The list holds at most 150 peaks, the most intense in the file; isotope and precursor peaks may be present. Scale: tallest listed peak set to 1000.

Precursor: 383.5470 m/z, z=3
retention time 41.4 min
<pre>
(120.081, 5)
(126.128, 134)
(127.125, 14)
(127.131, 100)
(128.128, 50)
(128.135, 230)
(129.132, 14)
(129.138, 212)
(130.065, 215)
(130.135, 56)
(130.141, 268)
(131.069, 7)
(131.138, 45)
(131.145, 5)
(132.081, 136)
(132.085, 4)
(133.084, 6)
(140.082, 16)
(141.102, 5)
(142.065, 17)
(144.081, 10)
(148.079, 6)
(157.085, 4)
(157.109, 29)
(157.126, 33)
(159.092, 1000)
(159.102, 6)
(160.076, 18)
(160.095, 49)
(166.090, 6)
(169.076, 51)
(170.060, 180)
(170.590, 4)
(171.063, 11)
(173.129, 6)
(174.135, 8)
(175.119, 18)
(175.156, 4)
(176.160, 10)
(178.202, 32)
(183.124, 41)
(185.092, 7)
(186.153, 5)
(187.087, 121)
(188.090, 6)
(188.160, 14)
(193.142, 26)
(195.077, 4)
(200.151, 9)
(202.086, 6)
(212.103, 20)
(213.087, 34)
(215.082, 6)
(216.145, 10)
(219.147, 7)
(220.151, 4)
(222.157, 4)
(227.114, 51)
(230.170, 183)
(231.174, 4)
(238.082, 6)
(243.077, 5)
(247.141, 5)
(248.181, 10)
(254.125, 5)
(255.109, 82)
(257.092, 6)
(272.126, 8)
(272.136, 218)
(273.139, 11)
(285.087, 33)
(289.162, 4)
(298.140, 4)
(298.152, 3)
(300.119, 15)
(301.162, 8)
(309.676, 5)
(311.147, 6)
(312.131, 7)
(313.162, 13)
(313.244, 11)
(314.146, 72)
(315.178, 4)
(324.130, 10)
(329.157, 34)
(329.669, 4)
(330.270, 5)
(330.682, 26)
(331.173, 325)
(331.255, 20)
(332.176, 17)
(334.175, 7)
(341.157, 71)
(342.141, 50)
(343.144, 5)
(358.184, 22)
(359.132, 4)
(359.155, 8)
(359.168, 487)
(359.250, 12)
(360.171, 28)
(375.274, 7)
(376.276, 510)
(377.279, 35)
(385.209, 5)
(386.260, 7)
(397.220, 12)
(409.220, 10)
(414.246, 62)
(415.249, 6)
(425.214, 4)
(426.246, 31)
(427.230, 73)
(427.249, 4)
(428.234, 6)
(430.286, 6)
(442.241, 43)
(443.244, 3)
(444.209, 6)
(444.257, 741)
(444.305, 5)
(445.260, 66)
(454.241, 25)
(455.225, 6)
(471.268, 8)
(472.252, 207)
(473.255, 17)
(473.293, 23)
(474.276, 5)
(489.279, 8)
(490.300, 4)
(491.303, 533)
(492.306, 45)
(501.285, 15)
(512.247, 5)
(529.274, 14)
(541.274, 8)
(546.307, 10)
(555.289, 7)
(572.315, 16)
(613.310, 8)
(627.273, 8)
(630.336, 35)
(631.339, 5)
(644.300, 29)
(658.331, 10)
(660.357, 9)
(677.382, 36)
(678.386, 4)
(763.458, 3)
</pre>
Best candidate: RDSLWDK[TMT6plex] - very strong, 98%
Modifications: a TMT 6/10/11-plex tag on K7; Molecular formula: C48[13C]4H82N13[15N]O15; Calculated mass: 1147.6189 Da; Intensity explained: 75%; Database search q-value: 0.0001; From protein: Long-chain-fatty-acid--CoA ligase 5 (Acsl5, Q8JZR0); Protein positions: 393-399; Neutral mass: 1147.619 Da; Stretches of unproven order: R1-D2
Matched peaks: 159.092 Imm-W, 444.257 a(4), 491.303 y(2), 376.276 y(1), 359.168 b(3), 331.173 a(3), 130.141 tag reporter, 128.135 tag reporter, 272.136 b(2), 129.138 tag reporter, 472.252 b(4), 230.170 intact tag, 126.128 tag reporter, 127.131 tag reporter, 255.109 b(2)-NH3, 341.157 b(3)-H2O, 445.260 a(4) isotope, 130.135 tag reporter, 128.128 tag reporter, 342.141 b(3)-NH3, 160.095 Imm-W isotope, 131.138 tag reporter, 492.306 y(2) isotope, 677.382 y(3), 377.279 y(1) isotope, 630.336 a(5), 360.171 b(3) isotope, 330.682 y(3)-NH3++, 454.241 b(4)-H2O, 473.293 y(2)-H2O, 332.176 a(3) isotope, 473.255 b(4) isotope, 129.132 tag reporter, 127.125 tag reporter, 359.250 y(1)-NH3, 273.139 b(2) isotope, 658.331 b(5), 660.357 y(3)-NH3, 455.225 b(4)-NH3, 254.125 b(2)-H2O, 474.276 y(2)-NH3, 131.145 tag reporter, 631.339 a(5) isotope, 343.144 b(3)-NH3 isotope, 231.174 intact tag isotope, 329.669 b(5)++, 678.386 y(3) isotope

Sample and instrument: The analysed material came from Mus musculus. Recorded for this sample: run type: fraction series; material: liver; genotype: Hlcs floxed; time: 24 h fasted; tmt mix: eGFP-injected control and iCre-injected Hlcs liver knockout; fraction: 16. The proteins had been digested by trypsin. The instrument was Orbitrap Fusion Lumos, and the fragmentation method was HCD.